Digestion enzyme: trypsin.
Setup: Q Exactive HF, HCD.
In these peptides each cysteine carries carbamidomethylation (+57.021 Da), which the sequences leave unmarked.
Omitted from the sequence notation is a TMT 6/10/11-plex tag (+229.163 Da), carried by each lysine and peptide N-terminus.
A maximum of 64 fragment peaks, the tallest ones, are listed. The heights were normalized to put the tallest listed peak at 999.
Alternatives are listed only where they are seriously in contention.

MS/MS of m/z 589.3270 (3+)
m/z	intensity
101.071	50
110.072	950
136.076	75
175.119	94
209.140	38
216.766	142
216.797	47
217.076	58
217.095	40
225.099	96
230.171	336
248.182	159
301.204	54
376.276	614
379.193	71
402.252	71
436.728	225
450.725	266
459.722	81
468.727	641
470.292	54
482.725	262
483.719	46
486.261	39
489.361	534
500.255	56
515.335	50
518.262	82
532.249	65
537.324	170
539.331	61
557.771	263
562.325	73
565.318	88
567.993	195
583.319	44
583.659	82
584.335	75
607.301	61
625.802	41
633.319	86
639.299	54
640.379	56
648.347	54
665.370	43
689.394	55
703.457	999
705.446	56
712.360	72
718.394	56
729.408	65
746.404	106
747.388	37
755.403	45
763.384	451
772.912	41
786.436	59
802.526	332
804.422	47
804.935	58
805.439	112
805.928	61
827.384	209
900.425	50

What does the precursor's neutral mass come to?
Result 1764.959 Da; calc: (m/z − 1.00728) × 3.

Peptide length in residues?
The peptide has 11 residues.

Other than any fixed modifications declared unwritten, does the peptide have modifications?
Reportable modification: yes; oxidation on M4.

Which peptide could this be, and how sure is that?
ATYM[Oxidation]DHVDVIK
Match confidence: 0.99
Other candidates: none close

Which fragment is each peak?
imm(H) 110.07
imm(Y) 136.08
whole tag 230.17
b1 301.20
y1 376.28
b2 402.25
y6^2 470.29
b6^2 482.73
y2 489.36
b7^2 532.25
a3 537.32
b3 565.32
prec-CH4SO^3 567.99
prec-H2O^3 583.32
prec-NH3^3 583.66
b9^2 639.30
y4 703.46
b4 712.36
b5-CH4SO 763.38
y5 802.53
b5 827.38

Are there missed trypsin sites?
Missed sites: 0.

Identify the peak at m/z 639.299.
The m/z 639.299 peak is b9^2, meaning the first 9 residues (ATYMDHVDV), charge 2+.